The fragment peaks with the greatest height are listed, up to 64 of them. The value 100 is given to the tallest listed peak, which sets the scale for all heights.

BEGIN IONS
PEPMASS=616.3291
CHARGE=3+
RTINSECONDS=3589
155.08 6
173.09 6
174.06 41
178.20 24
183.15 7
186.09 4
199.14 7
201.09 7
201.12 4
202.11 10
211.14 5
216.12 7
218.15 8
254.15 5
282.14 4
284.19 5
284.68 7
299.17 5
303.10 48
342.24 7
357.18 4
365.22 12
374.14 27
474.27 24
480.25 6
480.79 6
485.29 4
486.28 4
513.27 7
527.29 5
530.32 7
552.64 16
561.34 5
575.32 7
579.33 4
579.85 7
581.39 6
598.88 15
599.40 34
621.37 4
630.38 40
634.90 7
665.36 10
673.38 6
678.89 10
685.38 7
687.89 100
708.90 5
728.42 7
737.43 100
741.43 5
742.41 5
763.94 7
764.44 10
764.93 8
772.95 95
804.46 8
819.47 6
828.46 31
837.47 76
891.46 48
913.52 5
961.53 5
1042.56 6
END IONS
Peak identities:
* 687.89 = y12^2
* 737.43 = y13^2
* 772.95 = y14^2
* 837.47 = y15^2
* 303.10 = b2
* 174.06 = b1
* 630.38 = y11^2
* 828.46 = y15-18^2
* 374.14 = b3
* 365.22 = y3
* 678.89 = y12-18^2
* 764.44 = y14-18^2 M+1
* 804.46 = y7
* 218.15 = y2
* 530.32 = y9^2
* 201.09 = EA internal
* 579.85 = y10^2
* 728.42 = y13-18^2
* 763.94 = y14-18^2
* 199.14 = VV internal
* 480.79 = y8^2
* 173.09 = EA-28 internal
* 480.25 = y4
* 621.37 = y11-18^2
* 201.12 = y2-17
Proposed sequence: (+42.01)-MEAVDTVVRPVKDFAK - confident
Modifications: acetylation on the N-terminus; Formula: C82H135N21O25S; Error: -0.2 ppm; Intensity explained: 66%; Cleavages seen: 12 of 15; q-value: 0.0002; Precursor neutral mass: 1845.965 Da

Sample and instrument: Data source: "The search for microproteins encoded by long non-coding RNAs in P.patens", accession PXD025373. Sample organism: Physcomitrium patens. Endogenous peptide extraction as described previously; LC-MS/MS on a Q Exactive HF. Enzyme field: none; sample not digested. Instrument: Q Exactive HF (fragmentation by HCD).